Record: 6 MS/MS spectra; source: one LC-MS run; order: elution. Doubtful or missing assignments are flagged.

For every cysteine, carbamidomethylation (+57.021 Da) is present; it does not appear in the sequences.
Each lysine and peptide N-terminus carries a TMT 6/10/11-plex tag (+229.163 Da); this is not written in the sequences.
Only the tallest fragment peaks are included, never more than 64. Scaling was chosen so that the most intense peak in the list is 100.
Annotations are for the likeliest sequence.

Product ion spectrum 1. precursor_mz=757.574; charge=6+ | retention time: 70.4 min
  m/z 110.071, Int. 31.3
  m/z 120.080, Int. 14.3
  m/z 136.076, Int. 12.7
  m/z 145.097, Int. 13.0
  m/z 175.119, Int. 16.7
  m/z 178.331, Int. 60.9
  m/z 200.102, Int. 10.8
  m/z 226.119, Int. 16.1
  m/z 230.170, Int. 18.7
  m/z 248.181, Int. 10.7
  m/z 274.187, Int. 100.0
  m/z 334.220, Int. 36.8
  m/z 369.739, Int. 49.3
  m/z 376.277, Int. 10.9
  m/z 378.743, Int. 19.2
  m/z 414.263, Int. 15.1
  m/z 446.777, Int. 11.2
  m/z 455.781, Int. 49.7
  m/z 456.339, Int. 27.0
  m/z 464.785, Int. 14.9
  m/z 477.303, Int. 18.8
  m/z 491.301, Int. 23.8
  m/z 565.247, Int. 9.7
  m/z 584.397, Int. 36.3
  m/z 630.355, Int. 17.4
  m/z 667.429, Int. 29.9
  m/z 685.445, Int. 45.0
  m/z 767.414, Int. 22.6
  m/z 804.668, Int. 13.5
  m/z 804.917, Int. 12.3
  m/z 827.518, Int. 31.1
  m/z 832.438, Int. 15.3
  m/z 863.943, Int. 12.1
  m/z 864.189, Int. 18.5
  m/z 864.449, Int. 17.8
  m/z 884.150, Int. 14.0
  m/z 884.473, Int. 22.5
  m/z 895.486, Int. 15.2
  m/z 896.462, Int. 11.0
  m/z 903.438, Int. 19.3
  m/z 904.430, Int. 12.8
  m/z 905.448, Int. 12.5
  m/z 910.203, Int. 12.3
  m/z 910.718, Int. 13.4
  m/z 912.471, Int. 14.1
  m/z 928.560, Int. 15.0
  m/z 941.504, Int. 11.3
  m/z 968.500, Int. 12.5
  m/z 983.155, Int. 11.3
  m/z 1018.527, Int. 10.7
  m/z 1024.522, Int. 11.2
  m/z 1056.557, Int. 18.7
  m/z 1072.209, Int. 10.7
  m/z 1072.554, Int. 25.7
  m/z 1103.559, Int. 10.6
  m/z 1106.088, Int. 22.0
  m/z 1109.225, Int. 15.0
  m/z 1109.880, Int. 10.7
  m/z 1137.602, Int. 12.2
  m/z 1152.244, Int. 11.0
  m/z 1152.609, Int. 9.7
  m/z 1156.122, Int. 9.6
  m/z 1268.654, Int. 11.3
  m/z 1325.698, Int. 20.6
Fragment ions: immonium H at 110.07 | y1 at 175.12 | internal AQ at 200.10 | intact tag at 230.17 | y2 at 274.19 | b2 at 456.34 | b3 at 584.40 | y5 at 630.36 | b4-H2O at 667.43 | b4 at 685.45 | y6 at 767.41 | b6 at 827.52 | y21 3+ at 884.15 | y7 at 895.49 | b7 at 928.56 | y13 2+ at 941.50 | y8 at 1024.52 | y15 2+ at 1056.56 | y27 3+ at 1072.21 | y16 2+ at 1106.09 | y9 at 1137.60 | y10 at 1268.65 | y21 2+ at 1325.70
Match: LLQTAATAAQQGGQANHPTAAVVTEKQQMLEQHLQDVR, probable
Matched intensity: 43%
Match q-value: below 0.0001
Organism: Homo sapiens

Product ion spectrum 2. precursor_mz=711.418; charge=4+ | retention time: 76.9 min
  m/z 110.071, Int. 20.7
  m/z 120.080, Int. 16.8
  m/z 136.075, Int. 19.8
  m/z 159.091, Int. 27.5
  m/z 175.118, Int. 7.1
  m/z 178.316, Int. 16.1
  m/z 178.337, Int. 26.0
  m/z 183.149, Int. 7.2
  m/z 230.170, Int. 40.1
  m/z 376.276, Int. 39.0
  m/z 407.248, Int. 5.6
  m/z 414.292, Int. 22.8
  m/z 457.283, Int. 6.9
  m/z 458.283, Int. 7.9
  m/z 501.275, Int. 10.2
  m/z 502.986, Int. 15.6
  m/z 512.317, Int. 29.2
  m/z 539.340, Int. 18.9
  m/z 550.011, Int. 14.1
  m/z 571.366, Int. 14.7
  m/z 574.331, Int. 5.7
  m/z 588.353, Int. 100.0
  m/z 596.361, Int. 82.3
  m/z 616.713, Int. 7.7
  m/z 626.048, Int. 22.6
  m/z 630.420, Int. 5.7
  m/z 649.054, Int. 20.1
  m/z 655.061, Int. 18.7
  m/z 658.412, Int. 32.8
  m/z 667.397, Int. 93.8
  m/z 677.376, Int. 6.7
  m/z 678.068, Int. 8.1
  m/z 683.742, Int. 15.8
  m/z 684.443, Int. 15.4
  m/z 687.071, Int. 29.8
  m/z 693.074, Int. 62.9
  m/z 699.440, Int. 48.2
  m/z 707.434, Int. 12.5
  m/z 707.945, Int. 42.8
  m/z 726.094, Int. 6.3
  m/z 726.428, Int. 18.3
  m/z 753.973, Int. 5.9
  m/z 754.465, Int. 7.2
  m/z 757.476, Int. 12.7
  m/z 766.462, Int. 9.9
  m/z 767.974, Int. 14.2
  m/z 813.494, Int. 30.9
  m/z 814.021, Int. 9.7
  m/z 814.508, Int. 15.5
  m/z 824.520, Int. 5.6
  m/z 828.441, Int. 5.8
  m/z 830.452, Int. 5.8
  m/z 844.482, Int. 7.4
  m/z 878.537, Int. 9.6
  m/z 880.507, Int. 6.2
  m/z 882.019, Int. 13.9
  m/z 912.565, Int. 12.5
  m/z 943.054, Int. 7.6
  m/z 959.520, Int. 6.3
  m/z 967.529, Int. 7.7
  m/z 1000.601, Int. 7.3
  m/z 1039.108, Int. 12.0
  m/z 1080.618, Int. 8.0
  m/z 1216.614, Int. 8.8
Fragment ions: immonium H at 110.07 | immonium Y at 136.08 | intact tag at 230.17 | y1 at 376.28 | b2 at 458.28 | b9 3+ at 512.32 | y2 at 539.34 | b10 3+ at 550.01 | b3 at 571.37 | b11 3+ at 588.35 | y3 at 596.36 | b12 3+ at 626.05 | b13 3+ at 655.06 | y4 at 667.40 | b4 at 684.44 | b14 3+ at 693.07 | b8 2+ at 699.44 | b15 3+ at 726.09 | y5 at 766.46 | b9 2+ at 767.97 | b5 at 813.49 | b10 2+ at 824.52 | y6 at 880.51 | b11 2+ at 882.02 | b6 at 912.57 | y7 at 967.53 | b14 2+ at 1039.11 | y8 at 1080.62
Match: EVLLEVQKHLDLSNVAGYK, confident
Matched intensity: 62%
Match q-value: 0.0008
Organism: Homo sapiens

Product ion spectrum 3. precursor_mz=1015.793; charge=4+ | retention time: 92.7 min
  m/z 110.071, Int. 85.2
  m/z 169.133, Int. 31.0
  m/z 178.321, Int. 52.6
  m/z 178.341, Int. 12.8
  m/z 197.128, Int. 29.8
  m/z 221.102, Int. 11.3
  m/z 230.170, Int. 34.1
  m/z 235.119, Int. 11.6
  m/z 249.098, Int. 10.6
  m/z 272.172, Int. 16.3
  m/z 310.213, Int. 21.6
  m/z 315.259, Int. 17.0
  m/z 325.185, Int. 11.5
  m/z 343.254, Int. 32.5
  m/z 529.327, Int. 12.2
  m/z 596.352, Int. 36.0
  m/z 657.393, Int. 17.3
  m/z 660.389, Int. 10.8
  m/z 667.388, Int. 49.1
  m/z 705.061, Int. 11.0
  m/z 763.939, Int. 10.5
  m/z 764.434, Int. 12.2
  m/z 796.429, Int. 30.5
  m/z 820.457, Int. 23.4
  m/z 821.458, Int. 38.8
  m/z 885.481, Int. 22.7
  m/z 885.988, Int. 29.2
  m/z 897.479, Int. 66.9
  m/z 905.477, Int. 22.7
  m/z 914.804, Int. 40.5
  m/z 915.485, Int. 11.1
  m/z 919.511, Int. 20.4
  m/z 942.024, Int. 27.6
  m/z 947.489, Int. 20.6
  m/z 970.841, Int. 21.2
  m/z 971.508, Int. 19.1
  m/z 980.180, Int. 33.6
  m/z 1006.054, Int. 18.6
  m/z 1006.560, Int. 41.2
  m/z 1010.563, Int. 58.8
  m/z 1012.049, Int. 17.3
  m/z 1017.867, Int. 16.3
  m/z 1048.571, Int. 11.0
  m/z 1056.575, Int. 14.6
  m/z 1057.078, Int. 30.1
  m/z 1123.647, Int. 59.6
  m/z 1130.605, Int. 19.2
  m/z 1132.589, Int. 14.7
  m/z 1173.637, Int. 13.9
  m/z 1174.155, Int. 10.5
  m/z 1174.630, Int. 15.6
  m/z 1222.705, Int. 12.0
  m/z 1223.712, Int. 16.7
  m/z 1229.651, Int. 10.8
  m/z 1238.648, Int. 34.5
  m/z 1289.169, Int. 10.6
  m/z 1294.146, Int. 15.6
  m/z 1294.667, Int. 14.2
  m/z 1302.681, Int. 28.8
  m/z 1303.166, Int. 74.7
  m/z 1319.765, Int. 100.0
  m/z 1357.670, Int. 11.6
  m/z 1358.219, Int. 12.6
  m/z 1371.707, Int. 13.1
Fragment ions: immonium H at 110.07 | internal PV-CO at 169.13 | internal PV at 197.13 | intact tag at 230.17 | internal HP at 235.12 | y2 at 272.17 | internal PVL at 310.21 | a1 at 315.26 | internal PLN at 325.19 | b1 at 343.25 | b2 at 529.33 | y5 at 596.35 | b3 at 657.39 | y12 2+ at 660.39 | y6 at 667.39 | b8 2+ at 763.94 | y7 at 796.43 | b4 at 820.46 | b9 2+ at 821.46 | b10 2+ at 885.48 | b10 2+ iso1 at 885.99 | y8 at 897.48 | b5 at 919.51 | b11 2+ at 942.02 | b12 2+ at 1006.05 | b12 2+ iso1 at 1006.56 | y9 at 1010.56 | b13 2+ at 1056.58 | b13 2+ iso1 at 1057.08 | y10 at 1123.65 | b15 2+ at 1173.64 | y11 at 1222.71 | y11 iso1 at 1223.71 | b16-NH3 2+ at 1229.65 | b17-NH3 2+ at 1294.15 | b17 2+ at 1302.68 | y12 at 1319.77
Match: IWQYVYSKDQLQTFSEEHPVLLTEAPLNPR, confident
Matched intensity: 67%
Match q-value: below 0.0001
Organism: Homo sapiens

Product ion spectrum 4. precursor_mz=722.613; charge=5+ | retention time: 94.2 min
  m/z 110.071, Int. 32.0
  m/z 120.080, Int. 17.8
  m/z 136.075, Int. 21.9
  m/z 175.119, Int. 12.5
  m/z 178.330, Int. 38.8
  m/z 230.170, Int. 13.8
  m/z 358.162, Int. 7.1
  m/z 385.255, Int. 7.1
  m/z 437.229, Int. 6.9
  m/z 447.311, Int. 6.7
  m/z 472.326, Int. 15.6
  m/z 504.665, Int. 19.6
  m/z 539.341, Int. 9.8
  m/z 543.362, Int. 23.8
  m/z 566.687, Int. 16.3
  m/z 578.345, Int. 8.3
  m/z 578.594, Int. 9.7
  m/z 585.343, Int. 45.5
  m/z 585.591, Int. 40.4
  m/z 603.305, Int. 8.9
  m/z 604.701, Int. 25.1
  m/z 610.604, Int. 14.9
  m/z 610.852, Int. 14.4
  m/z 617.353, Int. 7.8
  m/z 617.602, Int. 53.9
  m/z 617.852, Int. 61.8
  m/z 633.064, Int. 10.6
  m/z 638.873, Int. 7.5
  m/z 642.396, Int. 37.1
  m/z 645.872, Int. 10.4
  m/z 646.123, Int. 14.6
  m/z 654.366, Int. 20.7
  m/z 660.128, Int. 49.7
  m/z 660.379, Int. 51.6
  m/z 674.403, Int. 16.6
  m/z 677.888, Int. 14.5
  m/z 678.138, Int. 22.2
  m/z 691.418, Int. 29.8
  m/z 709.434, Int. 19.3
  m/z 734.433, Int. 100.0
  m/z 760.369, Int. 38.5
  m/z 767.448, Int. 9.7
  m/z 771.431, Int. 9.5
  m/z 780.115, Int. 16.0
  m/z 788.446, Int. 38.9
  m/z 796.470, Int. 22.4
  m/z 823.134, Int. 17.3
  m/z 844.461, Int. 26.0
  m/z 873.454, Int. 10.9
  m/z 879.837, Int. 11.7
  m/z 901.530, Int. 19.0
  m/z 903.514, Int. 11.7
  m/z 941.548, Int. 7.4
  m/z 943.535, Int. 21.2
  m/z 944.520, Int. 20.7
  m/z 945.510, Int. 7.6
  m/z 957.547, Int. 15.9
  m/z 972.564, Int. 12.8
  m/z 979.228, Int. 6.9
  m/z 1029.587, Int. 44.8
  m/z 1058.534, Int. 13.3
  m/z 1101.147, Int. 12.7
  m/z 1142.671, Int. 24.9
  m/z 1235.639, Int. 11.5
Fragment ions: immonium H at 110.07 | immonium F at 120.08 | y1 at 175.12 | intact tag at 230.17 | y4 at 472.33 | b7 3+ at 504.67 | y5 at 543.36 | b9 3+ at 566.69 | b10 3+ at 604.70 | b11 3+ at 642.40 | y6 at 674.40 | b12 3+ at 691.42 | b13 3+ at 734.43 | b14 3+ at 780.12 | y7 at 788.45 | b15 3+ at 823.13 | b17 3+ at 879.84 | y8 at 901.53 | b18 3+ at 903.51 | y9 at 972.56 | b20 3+ at 979.23 | y10 at 1029.59 | b13 2+ at 1101.15 | y11 at 1142.67
Match: LLEKPKDADNLFEHELGALNMAALLR, confident
Matched intensity: 42%
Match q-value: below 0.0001
Organism: Homo sapiens

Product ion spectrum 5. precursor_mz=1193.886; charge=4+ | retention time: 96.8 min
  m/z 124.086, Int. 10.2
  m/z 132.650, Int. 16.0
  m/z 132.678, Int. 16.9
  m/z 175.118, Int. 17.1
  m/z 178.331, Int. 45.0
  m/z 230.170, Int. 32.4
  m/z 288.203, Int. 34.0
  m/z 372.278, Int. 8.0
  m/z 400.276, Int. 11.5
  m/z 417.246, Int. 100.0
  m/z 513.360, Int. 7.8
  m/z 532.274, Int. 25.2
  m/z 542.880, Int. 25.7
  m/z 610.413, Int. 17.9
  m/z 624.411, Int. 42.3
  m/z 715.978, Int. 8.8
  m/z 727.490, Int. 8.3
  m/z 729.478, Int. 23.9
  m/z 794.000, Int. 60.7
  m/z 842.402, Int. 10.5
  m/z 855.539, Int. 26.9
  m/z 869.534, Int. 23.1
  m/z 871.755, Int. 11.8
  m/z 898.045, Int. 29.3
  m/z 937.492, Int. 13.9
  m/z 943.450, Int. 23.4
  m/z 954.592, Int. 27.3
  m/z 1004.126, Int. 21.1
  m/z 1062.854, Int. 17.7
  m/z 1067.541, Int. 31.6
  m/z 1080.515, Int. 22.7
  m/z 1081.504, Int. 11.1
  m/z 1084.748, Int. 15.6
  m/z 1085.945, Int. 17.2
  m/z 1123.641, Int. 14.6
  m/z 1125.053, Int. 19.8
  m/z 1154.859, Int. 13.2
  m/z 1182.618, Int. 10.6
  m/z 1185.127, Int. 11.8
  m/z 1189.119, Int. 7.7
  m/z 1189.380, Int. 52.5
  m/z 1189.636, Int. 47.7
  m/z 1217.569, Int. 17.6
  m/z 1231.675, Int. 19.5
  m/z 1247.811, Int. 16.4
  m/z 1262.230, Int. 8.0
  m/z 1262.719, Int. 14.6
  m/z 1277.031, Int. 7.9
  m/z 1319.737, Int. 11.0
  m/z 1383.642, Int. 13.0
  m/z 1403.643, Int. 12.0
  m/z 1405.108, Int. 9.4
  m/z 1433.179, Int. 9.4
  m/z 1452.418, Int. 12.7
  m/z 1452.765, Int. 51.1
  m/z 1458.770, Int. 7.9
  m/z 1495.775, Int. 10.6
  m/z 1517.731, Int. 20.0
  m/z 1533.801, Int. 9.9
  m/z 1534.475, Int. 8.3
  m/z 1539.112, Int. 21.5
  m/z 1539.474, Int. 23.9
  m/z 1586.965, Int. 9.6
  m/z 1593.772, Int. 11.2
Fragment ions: y1 at 175.12 | intact tag at 230.17 | y2 at 288.20 | a2 at 372.28 | b2 at 400.28 | y3 at 417.25 | b3 at 513.36 | b6 2+ at 542.88 | b7 2+ at 624.41 | b5 at 727.49 | b9 2+ at 729.48 | b10 2+ at 794.00 | b14 2+ at 1004.13 | y23 3+ at 1062.85 | b6 at 1084.75 | p-H2O 4+ at 1189.38 | p-NH3 4+ at 1189.64 | b7 at 1247.81 | b18 2+ at 1262.23 | b19 2+ at 1319.74 | y19 2+ at 1383.64 | b30 3+ at 1452.77 | b31 3+ at 1495.78 | y23 2+ at 1593.77
Match: GILTLKYPIEHGIITNWDDM[Oxidation]EKIWHHSFYNELR, likely / GILTLKYPIEHGIITNWDDMEKIWHH[Oxidation]SFYNELR, unlikely
The site of the modification is ambiguous.

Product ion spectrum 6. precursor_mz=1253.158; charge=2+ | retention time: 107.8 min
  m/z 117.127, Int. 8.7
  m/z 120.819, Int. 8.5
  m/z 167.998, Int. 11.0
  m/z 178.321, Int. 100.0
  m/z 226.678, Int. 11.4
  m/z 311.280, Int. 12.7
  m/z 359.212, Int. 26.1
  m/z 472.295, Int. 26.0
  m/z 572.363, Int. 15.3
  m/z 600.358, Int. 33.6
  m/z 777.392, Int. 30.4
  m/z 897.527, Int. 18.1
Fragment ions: b1 at 359.21 | b2 at 472.30 | a3 at 572.36 | b3 at 600.36 | y6 at 777.39 | b6 at 897.53
Match: ELQPSIIFIDEVDSLLCER, probable
Matched intensity: 50%
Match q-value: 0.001
Organism: Homo sapiens

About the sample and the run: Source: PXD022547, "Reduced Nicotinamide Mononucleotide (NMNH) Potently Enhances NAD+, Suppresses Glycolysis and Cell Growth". The sample comes from Homo sapiens. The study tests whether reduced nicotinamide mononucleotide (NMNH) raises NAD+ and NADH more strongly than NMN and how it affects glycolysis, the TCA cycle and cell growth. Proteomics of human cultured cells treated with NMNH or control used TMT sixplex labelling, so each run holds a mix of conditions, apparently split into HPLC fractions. Conditions of this sample: material: cultured cells. The sample was digested using trypsin. Data were collected with HCD fragmentation on Orbitrap Fusion Lumos.